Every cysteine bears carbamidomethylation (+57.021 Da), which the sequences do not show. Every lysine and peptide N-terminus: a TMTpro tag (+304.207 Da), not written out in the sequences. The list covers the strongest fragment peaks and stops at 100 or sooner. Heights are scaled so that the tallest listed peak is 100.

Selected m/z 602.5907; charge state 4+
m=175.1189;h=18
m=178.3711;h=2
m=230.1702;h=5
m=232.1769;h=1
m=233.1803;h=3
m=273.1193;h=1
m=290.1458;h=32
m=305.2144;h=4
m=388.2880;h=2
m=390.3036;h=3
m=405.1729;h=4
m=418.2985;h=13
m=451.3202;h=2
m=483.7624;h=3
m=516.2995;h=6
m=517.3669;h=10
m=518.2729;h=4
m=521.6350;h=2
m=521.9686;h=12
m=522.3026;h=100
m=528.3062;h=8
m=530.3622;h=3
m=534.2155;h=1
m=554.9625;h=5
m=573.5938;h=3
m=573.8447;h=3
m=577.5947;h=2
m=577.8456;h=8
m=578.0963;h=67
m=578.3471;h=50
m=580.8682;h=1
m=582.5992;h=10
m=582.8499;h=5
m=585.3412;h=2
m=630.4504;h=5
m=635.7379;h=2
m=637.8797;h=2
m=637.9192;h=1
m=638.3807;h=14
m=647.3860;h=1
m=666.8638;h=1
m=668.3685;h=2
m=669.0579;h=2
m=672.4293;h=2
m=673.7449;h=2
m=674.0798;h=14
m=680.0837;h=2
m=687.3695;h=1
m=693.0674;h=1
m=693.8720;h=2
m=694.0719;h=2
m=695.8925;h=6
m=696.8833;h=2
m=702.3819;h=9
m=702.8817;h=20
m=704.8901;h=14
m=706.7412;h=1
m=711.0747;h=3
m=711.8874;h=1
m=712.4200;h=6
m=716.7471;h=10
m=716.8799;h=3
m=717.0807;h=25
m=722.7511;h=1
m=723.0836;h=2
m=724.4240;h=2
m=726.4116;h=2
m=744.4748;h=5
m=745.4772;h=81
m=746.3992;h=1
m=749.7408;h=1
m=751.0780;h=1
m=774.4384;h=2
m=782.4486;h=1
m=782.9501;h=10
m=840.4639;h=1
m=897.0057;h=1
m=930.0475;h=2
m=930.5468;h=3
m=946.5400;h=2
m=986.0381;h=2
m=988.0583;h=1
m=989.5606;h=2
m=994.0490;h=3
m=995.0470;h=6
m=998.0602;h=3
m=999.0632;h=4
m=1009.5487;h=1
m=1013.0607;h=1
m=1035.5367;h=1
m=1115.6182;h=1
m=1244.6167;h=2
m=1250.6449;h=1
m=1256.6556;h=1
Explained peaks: 175.1189 y1; 273.1193 y2-NH3; 290.1458 y2; 305.2144 whole tag; 390.3036 a1; 405.1729 y3; 418.2985 b1; 483.7624 y5 2+; 517.3669 b2; 518.2729 y6-H3PO4 2+; 534.2155 y4; 554.9625 y8 3+; 578.0963 p-H3PO4 4+; 578.3471 p-H3PO4 4+ 13C; 630.4504 b3; 637.9192 b6 2+; 672.4293 b7-H3PO4 2+; 706.7412 b10 3+; 712.4200 b7-H2O 2+; 745.4772 b4; 782.9501 y8-H3PO4 2+; 840.4639 y9-H3PO4 2+; 897.0057 y10-H3PO4 2+; 946.5400 y11-H3PO4 2+; 1035.5367 y6-H3PO4
Call: LVLDPKS(ph)KEDDR
Probability: 99%
Mods: phosphorylation on S7 | Chemical formula: C84[13C]21H179N20[15N]6O34P | Matched intensity: 47% | Cleavages seen: 10 of 11 | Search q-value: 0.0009

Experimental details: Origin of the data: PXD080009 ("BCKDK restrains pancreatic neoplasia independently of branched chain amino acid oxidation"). This one is from Mus musculus. Peptides were generated by digestion with trypsin. Instrument: Orbitrap Fusion Lumos (fragmentation by HCD).